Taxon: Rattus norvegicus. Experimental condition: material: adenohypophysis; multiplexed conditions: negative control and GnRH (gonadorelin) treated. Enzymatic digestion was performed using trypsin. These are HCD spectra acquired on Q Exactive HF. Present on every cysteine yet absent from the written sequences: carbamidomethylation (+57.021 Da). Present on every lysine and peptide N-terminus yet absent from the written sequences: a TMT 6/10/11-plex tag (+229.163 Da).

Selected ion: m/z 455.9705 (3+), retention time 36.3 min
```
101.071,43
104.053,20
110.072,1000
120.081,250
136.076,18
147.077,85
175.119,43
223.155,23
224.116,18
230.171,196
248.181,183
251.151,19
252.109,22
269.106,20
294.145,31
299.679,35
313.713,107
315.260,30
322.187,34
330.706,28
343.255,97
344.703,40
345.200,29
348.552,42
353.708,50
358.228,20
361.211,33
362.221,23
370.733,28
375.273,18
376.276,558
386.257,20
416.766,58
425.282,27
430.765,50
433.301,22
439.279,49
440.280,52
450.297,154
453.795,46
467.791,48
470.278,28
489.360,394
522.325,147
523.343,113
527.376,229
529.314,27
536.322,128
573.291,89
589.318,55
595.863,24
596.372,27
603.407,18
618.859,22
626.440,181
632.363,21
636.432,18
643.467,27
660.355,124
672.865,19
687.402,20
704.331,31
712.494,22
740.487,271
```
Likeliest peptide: LLAVNHLK
Confidence in the match: probable, 95%
Lower-ranked matches: none found
Calculated mass: 1364.8910 Da
Error: -0.9 ppm
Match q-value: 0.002
Protein: HEAT repeat-containing protein 1 (Heatr1, M0R3U0)
Protein positions: 496-503
Neutral mass: 1364.890 Da
Stretches of unproven order: L2-A3
Assigned peaks:
ion	m/z
y1+	376.276
y2+	489.360
y3++	313.713
y4++	370.733
b1+	343.255
b3+	527.376
b4+	626.440
b5+	740.487
b6++	439.279
y4-NH3++	362.221
b6-NH3++	430.765
a1+	315.260
a5+	712.494
precursor-NH3+++	450.297
int HL-CO	223.155
int NH-CO	224.116
int HL	251.151
int NH	252.109
immonium H	110.072
whole tag	230.171